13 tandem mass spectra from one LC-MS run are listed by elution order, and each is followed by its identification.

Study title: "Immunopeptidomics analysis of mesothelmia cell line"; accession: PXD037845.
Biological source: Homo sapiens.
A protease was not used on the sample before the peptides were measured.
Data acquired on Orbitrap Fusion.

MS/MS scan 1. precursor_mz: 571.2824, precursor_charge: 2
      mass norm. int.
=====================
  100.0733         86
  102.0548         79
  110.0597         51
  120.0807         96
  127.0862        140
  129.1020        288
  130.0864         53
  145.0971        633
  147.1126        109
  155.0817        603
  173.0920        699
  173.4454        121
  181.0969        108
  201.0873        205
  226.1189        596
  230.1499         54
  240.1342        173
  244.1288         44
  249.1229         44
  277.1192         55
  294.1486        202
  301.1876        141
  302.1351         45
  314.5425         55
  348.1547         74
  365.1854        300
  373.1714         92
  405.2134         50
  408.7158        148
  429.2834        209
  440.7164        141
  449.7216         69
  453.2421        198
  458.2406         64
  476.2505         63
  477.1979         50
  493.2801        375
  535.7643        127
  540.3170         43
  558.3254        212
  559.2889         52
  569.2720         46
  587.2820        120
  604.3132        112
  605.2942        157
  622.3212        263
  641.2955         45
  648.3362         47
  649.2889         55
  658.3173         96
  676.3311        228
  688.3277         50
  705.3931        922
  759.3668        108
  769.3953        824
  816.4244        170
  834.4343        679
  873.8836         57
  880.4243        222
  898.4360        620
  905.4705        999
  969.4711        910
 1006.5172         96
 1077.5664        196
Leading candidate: ATAEFEKAM[+15.9949]K - 99%
Mods: oxidation on M9
Formula: C49H80N12O17S
Calculated mass: 1140.5485 Da
Share of listed intensity explained: 83%
Backbone bonds with an ion: 9 of 9
Annotated peaks: 147.1126: y1, 294.1486: y2, 365.1854: y3, 493.2801: y4, 622.3212: y5, 769.3953: y6, 898.4360: y7, 449.7216: y7++, 969.4711: y8, 535.7643: y9++, 173.0920: b2, 244.1288: b3, 373.1714: b4, 649.2889: b6, 129.1020: y1-H2O, 130.0864: y1-NH3, 230.1499: y2-CH4SO, 277.1192: y2-NH3, 301.1876: y3-CH4SO, 348.1547: y3-NH3, 429.2834: y4-CH4SO, 476.2505: y4-NH3, 558.3254: y5-CH4SO, 604.3132: y5-H2O, 605.2942: y5-NH3, 705.3931: y6-CH4SO, 834.4343: y7-CH4SO, 880.4243: y7-H2O, 440.7164: y7-H2O++, 905.4705: y8-CH4SO, 1006.5172: y9-CH4SO, 155.0817: b2-H2O, 226.1189: b3-H2O, 759.3668: b7-H2O, 145.0971: a2, 201.0873: int AE, 302.1351: int TAE, 405.2134: int FEK, 477.1979: int AEFE, 102.0548: E immonium, 120.0807: F immonium

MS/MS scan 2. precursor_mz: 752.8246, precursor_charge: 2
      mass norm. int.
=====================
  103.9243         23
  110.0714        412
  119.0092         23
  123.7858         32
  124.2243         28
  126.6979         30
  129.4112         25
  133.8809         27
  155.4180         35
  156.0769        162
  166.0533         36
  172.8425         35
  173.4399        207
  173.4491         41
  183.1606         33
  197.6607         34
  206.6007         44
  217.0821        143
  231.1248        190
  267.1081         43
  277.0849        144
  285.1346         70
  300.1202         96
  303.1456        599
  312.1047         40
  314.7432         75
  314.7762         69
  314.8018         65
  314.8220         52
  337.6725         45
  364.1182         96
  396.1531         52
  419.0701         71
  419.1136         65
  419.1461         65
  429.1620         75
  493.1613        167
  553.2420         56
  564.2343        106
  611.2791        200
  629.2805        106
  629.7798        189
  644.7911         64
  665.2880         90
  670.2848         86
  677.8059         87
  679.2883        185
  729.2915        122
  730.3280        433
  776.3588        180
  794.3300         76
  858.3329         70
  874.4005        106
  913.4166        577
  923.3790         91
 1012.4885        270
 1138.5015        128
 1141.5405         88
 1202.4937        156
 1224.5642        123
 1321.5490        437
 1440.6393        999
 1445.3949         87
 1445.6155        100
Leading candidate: SEM[+15.9949]EVHEESKHF - 99%
Mods: oxidation on M3
Formula: C63H93N17O24S
Calculated mass: 1503.6300 Da
Share of listed intensity explained: 51%
Backbone bonds with an ion: 8 of 11
Annotated peaks: 303.1456: y2, 776.3588: y6, 913.4166: y7, 1012.4885: y8, 1141.5405: y9, 644.7911: y10++, 217.0821: b2, 364.1182: b3, 493.1613: b4, 729.2915: b6, 858.3329: b7, 1202.4937: b10, 670.2848: b11++, 285.1346: y2-H2O, 1224.5642: y10-CH4SO, 300.1202: b3-CH4SO, 429.1620: b4-CH4SO, 665.2880: b6-CH4SO, 794.3300: b7-CH4SO, 923.3790: b8-CH4SO, 1138.5015: b10-CH4SO, 1321.5490: b11-H2O, 267.1081: int HE, 277.0849: int EM[+15.9949], 396.1531: int HEE, 110.0714: H immonium

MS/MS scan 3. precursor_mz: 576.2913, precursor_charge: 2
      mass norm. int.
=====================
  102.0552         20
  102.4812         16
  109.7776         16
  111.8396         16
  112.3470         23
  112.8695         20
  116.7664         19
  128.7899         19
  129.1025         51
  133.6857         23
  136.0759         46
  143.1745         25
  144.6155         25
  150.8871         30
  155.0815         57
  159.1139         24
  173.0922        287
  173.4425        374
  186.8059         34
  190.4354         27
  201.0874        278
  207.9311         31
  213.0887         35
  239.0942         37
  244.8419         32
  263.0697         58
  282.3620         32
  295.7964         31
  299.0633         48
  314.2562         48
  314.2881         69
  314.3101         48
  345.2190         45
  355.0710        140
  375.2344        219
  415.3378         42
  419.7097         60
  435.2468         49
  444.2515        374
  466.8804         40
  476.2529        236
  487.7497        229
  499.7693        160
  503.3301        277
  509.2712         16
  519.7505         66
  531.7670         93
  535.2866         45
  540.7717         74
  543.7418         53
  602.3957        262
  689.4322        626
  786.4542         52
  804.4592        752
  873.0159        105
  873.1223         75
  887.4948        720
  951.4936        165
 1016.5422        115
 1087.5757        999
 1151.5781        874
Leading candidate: AEM[+15.9949]DSVKRSL - 99%
Mods: oxidation on M3
Formula: C46H82N14O18S
Calculated mass: 1150.5652 Da
Share of listed intensity explained: 62%
Backbone bonds with an ion: 7 of 9
Annotated peaks: 375.2344: y3, 503.3301: y4, 602.3957: y5, 689.4322: y6, 345.2190: y6++, 804.4592: y7, 951.4936: y8, 476.2529: y8++, 540.7717: y9++, 201.0874: b2, 786.4542: y7-H2O, 887.4948: y8-CH4SO, 444.2515: y8-CH4SO++, 1016.5422: y9-CH4SO, 531.7670: y9-H2O++, 173.0922: a2, 1151.5781: parent, 102.0552: E immonium

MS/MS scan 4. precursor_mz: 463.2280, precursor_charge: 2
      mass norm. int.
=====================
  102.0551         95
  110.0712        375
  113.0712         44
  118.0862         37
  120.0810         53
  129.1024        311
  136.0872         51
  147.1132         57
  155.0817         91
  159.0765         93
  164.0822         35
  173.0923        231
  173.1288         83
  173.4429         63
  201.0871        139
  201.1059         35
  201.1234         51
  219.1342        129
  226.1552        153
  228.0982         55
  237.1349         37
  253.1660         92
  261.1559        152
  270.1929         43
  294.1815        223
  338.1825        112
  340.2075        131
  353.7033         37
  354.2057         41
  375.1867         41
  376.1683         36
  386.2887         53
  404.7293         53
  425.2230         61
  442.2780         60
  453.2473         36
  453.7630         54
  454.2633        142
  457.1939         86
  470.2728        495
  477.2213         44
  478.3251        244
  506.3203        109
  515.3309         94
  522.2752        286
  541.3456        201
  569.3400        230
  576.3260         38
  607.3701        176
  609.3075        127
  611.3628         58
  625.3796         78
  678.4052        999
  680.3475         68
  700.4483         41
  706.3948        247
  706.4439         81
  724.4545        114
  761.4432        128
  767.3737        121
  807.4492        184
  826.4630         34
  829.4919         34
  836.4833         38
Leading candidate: ASSASPMFK - 90%
Mods: none
Formula: C40H64N10O13S
Calculated mass: 924.4375 Da
Share of listed intensity explained: 19%
Backbone bonds with an ion: 7 of 8
Annotated peaks: 147.1132: y1, 294.1815: y2, 425.2230: y3, 522.2752: y4, 609.3075: y5, 680.3475: y6, 767.3737: y7, 159.0765: b2, 129.1024: y1-H2O, 375.1867: y7-H2O++, 228.0982: b3-H2O, 120.0810: F immonium

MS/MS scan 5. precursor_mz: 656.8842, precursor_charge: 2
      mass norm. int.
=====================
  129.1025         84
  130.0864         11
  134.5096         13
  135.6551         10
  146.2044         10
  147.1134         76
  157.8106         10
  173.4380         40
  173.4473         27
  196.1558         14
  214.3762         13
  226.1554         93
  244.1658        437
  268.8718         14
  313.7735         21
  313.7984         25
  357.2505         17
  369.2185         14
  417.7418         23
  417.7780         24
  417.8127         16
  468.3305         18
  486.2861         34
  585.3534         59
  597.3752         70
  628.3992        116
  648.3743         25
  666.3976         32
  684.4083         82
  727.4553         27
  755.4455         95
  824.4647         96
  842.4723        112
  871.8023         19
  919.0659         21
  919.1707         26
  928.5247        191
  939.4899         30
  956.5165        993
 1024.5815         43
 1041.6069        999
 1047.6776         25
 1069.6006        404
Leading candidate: RVIVESASNIPK - 99%
Mods: none
Formula: C57H101N17O18
Calculated mass: 1311.7510 Da
Share of listed intensity explained: 86%
Backbone bonds with an ion: 8 of 11
Annotated peaks: 147.1134: y1, 244.1658: y2, 357.2505: y3, 468.3305: b4, 597.3752: b5, 684.4083: b6, 755.4455: b7, 842.4723: b8, 956.5165: b9, 1069.6006: b10, 129.1025: y1-H2O, 130.0864: y1-NH3, 226.1554: y2-H2O, 666.3976: b6-H2O, 369.2185: b7-H2O++, 824.4647: b8-H2O, 939.4899: b9-NH3, 928.5247: a9, 1041.6069: a10, 648.3743: parent-NH3++

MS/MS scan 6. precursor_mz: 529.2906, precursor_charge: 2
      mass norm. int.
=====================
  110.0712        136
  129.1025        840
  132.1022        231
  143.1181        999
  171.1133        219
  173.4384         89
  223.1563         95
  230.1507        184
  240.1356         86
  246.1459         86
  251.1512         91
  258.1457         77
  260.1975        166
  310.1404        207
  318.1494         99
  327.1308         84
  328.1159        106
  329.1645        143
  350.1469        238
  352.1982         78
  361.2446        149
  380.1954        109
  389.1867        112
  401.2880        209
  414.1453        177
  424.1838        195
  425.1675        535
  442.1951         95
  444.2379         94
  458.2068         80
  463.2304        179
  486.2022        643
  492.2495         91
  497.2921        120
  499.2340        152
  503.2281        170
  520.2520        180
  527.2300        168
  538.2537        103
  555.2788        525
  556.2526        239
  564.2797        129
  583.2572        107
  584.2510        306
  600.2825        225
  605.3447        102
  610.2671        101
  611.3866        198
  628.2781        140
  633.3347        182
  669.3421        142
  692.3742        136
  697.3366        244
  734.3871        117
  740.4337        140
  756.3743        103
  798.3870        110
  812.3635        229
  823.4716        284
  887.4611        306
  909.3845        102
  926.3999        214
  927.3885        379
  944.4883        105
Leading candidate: GIM[+15.9949]EHITKI - 99%
Mods: oxidation on M3
Formula: C46H80N12O14S
Calculated mass: 1056.5638 Da
Share of listed intensity explained: 41%
Backbone bonds with an ion: 7 of 8
Annotated peaks: 132.1022: y1, 260.1975: y2, 361.2446: y3, 611.3866: y5, 740.4337: y6, 887.4611: y7, 444.2379: y7++, 171.1133: b2, 318.1494: b3, 584.2510: b5, 697.3366: b6, 798.3870: b7, 823.4716: y7-CH4SO, 520.2520: b5-CH4SO, 633.3347: b6-CH4SO, 734.3871: b7-CH4SO, 143.1181: a2, 556.2526: a5, 669.3421: a6, 497.2921: parent-CH4SO++, 352.1982: int HIT, 380.1954: int EHI, 414.1453: int M[+15.9949]EH, 527.2300: int IM[+15.9949]EH, 110.0712: H immonium
Probably co-isolated: KEMNPPDNI (2+), giving 246.1459: y2, 258.1457: b2, 389.1867: b3, 503.2281: b4, 555.2788: y5, 600.2825: b5, 812.3635: b7, 926.3999: b8

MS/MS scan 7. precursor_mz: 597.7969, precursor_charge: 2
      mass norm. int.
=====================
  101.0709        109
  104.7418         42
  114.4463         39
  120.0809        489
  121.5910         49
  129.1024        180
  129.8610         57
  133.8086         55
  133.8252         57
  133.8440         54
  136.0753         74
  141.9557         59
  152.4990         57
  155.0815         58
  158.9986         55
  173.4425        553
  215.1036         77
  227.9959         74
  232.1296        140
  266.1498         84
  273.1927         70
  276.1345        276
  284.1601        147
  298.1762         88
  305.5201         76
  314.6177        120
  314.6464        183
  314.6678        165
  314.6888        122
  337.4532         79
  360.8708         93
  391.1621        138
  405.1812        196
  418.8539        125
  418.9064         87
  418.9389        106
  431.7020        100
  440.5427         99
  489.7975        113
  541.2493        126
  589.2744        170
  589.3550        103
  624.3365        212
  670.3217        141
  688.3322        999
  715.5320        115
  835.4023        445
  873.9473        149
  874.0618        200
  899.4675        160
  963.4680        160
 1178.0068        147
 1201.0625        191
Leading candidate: KEM[+15.9949]PSVFQNV - 99%
Mods: oxidation on M3
Formula: C52H83N13O17S
Calculated mass: 1193.5751 Da
Share of listed intensity explained: 44%
Backbone bonds with an ion: 5 of 9
Annotated peaks: 232.1296: y2, 405.1812: b3, 589.2744: b5, 688.3322: b6, 835.4023: b7, 963.4680: b8, 215.1036: y2-NH3, 624.3365: b6-CH4SO, 670.3217: b6-H2O, 899.4675: b8-CH4SO, 266.1498: int PSV-H2O, 284.1601: int PSV, 101.0709: Q immonium, 120.0809: F immonium

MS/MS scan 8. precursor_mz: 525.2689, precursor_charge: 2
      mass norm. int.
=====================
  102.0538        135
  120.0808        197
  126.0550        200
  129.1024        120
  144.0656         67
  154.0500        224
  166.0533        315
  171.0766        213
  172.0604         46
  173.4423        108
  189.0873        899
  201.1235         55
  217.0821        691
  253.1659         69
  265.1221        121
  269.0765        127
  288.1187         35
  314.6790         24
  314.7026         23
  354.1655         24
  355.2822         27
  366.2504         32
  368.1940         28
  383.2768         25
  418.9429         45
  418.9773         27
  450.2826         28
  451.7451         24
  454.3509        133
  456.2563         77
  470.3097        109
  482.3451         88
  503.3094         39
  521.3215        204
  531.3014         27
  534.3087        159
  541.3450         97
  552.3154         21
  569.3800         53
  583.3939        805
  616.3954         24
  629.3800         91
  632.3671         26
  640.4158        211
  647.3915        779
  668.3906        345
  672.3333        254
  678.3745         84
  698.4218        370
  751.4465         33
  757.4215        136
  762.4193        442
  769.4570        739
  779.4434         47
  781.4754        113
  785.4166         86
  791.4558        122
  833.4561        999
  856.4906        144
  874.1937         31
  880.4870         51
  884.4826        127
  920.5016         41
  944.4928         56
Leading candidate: SEADLRIVM[+15.9949] - 99%
Mods: oxidation on M9
Formula: C43H76N12O16S
Calculated mass: 1048.5223 Da
Share of listed intensity explained: 69%
Backbone bonds with an ion: 7 of 8
Annotated peaks: 166.0533: y1, 265.1221: y2, 534.3087: y4, 647.3915: y5, 762.4193: y6, 833.4561: y7, 217.0821: b2, 288.1187: b3, 672.3333: b6, 785.4166: b7, 884.4826: b8, 201.1235: y2-CH4SO, 470.3097: y4-CH4SO, 583.3939: y5-CH4SO, 698.4218: y6-CH4SO, 769.4570: y7-CH4SO, 944.4928: y8-H2O, 189.0873: a2, 757.4215: a7, 856.4906: a8, 383.2768: int LRI, 456.2563: int ADLR, 482.3451: int LRIV, 102.0538: E immonium

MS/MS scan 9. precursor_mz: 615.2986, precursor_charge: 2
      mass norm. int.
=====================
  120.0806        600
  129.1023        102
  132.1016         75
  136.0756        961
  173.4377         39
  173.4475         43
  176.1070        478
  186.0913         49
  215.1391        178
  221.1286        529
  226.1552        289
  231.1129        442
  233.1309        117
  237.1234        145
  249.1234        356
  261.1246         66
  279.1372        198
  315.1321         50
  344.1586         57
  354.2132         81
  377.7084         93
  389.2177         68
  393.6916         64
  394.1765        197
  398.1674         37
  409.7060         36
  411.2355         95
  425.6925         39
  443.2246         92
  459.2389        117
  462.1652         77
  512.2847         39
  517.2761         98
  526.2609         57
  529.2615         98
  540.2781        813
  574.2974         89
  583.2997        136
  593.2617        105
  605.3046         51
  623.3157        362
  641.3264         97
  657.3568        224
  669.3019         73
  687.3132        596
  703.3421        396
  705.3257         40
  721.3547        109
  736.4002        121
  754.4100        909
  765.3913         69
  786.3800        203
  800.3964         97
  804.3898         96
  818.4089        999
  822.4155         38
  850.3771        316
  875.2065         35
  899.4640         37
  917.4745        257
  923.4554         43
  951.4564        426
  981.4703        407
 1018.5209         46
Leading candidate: FTYPKGAGEM[+15.9949]L - 99%
Mods: oxidation on M10
Formula: C56H84N12O17S
Calculated mass: 1228.5798 Da
Share of listed intensity explained: 72%
Backbone bonds with an ion: 8 of 10
Annotated peaks: 132.1016: y1, 279.1372: y2, 593.2617: y6, 721.3547: y7, 818.4089: y8, 409.7060: y8++, 981.4703: y9, 249.1234: b2, 765.3913: b7, 822.4155: b8, 951.4564: b9, 215.1391: y2-CH4SO, 261.1246: y2-H2O, 529.2615: y6-CH4SO, 657.3568: y7-CH4SO, 703.3421: y7-H2O, 754.4100: y8-CH4SO, 800.3964: y8-H2O, 377.7084: y8-CH4SO++, 917.4745: y9-CH4SO, 1018.5209: y10-CH4SO, 231.1129: b2-H2O, 394.1765: b3-H2O, 221.1286: a2, 923.4554: a9, 583.2997: parent-CH4SO++, 226.1552: int PK, 315.1321: int GAGE, 354.2132: int PKGA, 389.2177: int YPK, 411.2355: int PKGAG, 540.2781: int PKGAGE, 120.0806: F immonium, 136.0756: Y immonium

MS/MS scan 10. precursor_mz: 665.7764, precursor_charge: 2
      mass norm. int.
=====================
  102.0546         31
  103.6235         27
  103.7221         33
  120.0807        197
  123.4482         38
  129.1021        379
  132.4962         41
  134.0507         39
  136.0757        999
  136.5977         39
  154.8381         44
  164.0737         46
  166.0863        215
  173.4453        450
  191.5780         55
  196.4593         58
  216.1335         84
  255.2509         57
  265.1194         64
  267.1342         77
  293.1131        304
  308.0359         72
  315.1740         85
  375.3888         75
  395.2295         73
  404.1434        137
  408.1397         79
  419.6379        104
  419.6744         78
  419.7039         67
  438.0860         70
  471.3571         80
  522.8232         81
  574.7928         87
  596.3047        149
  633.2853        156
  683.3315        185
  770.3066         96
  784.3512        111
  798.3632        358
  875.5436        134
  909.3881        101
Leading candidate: [-17.0265]-QEYEDSGGSKTF - 99%
Mods: cyclisation to pyroglutamate on the N-terminus
Formula: C57H79N13O24
Calculated mass: 1329.5361 Da
Share of listed intensity explained: 54%
Backbone bonds with an ion: 7 of 11
Annotated peaks: 166.0863: y1, 267.1342: y2, 395.2295: y3, 596.3047: y6, 683.3315: y7, 798.3632: y8, 404.1434: b3, 909.3881: y9-H2O, 216.1335: int SK, 265.1194: int EY-CO, 293.1131: int EY, 408.1397: int YED, 102.0546: E immonium, 120.0807: F immonium, 136.0757: Y immonium

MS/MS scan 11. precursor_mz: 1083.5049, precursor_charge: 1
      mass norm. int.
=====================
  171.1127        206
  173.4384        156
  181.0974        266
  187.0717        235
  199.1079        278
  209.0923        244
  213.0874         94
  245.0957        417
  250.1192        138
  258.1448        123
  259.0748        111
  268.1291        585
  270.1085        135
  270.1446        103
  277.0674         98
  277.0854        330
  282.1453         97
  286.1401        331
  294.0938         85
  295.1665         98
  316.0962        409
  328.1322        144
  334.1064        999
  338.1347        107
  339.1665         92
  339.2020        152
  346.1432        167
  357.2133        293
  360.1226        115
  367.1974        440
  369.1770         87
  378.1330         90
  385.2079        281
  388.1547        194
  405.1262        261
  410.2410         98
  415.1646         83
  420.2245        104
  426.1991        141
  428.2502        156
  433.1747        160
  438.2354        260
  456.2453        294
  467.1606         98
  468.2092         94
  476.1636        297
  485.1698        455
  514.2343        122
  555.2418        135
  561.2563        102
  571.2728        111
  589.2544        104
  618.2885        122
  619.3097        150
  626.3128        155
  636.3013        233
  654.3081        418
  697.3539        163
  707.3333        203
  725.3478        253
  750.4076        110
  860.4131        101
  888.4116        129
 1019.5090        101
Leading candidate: GEM[+15.9949]PTSVAYI - 90%
Mods: oxidation on M3
Formula: C47H74N10O17S
Calculated mass: 1082.4954 Da
Share of listed intensity explained: 21%
Backbone bonds with an ion: 3 of 9
Annotated peaks: 295.1665: y2, 750.4076: y7, 187.0717: b2, 334.1064: b3, 270.1085: b3-CH4SO, 468.2092: b5-CH4SO, 555.2418: b6-CH4SO, 654.3081: b7-CH4SO, 725.3478: b8-CH4SO, 888.4116: b9-CH4SO, 1019.5090: parent-CH4SO

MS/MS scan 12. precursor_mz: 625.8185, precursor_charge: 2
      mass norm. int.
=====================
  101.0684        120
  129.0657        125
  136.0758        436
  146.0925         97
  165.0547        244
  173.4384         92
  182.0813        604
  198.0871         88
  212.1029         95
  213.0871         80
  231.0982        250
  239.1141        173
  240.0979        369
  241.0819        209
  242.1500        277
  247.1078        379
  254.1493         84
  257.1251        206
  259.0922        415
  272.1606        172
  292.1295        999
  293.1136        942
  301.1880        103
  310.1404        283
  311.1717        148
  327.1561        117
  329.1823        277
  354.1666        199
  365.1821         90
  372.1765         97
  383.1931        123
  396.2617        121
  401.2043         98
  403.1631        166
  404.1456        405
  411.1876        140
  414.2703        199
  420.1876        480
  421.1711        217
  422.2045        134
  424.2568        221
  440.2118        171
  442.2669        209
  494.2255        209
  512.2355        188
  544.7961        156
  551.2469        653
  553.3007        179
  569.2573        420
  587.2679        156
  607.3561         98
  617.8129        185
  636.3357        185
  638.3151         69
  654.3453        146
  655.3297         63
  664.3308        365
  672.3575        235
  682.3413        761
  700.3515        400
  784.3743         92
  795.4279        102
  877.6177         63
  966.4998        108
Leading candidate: EELGTGLIQQY - 99%
Mods: none
Formula: C55H87N13O20
Calculated mass: 1249.6190 Da
Share of listed intensity explained: 53%
Backbone bonds with an ion: 6 of 10
Annotated peaks: 182.0813: y1, 310.1404: y2, 259.0922: b2, 372.1765: b3, 587.2679: b6, 700.3515: b7, 292.1295: y2-H2O, 293.1136: y2-NH3, 420.1876: y3-H2O, 421.1711: y3-NH3, 241.0819: b2-H2O, 354.1666: b3-H2O, 411.1876: b4-H2O, 512.2355: b5-H2O, 569.2573: b6-H2O, 682.3413: b7-H2O, 795.4279: b8-H2O, 231.0982: a2, 672.3575: a7, 254.1493: int LGT-H2O, 272.1606: int LGT, 329.1823: int LGTG, 401.2043: int ELGT, 136.0758: Y immonium

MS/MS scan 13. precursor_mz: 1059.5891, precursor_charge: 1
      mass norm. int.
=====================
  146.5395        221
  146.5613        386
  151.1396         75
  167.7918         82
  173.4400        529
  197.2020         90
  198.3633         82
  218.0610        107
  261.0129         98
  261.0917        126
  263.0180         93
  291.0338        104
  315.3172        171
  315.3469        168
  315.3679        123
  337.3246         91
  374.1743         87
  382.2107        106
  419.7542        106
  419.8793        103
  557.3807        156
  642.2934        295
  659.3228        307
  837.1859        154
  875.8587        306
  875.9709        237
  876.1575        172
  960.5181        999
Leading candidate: MEIERILGV - 95%
Mods: none
Formula: C46H82N12O14S
Calculated mass: 1058.5794 Da
Share of listed intensity explained: 17%
Backbone bonds with an ion: 4 of 8
Annotated peaks: 557.3807: y5, 261.0917: b2, 374.1743: b3, 659.3228: b5, 642.2934: b5-NH3